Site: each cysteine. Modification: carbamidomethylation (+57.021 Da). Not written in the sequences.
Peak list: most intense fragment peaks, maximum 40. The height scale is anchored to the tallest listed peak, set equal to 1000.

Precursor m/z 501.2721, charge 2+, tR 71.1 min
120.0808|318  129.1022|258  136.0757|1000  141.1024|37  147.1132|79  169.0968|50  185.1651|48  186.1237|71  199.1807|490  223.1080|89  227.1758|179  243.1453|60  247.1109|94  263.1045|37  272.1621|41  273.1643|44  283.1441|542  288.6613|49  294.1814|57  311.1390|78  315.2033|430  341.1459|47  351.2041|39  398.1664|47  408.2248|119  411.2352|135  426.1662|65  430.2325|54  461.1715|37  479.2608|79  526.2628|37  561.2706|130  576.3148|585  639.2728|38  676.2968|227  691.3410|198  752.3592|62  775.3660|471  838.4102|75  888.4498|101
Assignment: LLVDMDPAK
Confidence: almost certain
Error: +3.3 ppm; Precursor neutral mass: 1000.530 Da
Fragment assignments:
  147.1132 y1 +K
  315.2033 y3 +PA
  430.2325 y4 +D
  561.2706 y5 +M
  676.2968 y6 +D
  775.3660 y7 +V
  888.4498 y8 +L
  227.1758 b2 +LL
  129.1022 y1-H2O
  199.1807 a2
  461.1715 VDMD internal

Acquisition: The sample material stems from Danio rerio. Sample details: material: gut; genotype: wild type. Digestion enzyme: trypsin. Acquisition: HCD on Orbitrap Exploris 480.